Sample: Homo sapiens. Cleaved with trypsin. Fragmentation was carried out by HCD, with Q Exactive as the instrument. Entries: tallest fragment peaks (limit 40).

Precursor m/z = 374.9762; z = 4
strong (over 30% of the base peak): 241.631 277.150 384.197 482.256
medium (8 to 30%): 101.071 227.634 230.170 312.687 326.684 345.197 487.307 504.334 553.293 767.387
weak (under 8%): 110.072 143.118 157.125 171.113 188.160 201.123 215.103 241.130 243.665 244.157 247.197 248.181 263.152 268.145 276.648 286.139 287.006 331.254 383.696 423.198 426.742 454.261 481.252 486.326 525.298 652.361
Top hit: (tmt)-DHAVDLIQK(tmt) (confidence 99%)
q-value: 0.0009; Precursor neutral mass: 1495.876 Da; Stretches of unproven order: Q8-K9
Fragment assignments: immonium Q at 101.071, immonium H at 110.072, int AV-CO at 143.118, int AV at 171.113, int VD at 215.103, tag ion at 230.170, b2++ at 241.631, y2-NH3++ at 244.157, b3-H2O++ at 268.145, b3++ at 277.150, int AVD at 286.139, b4++ at 326.684, b1 at 345.197, b5++ at 384.197, int HAVD at 423.198, a2 at 454.261, b2 at 482.256, y2-H2O at 486.326, y2-NH3 at 487.307, y2 at 504.334, a3 at 525.298, b3 at 553.293, b4 at 652.361, b5 at 767.387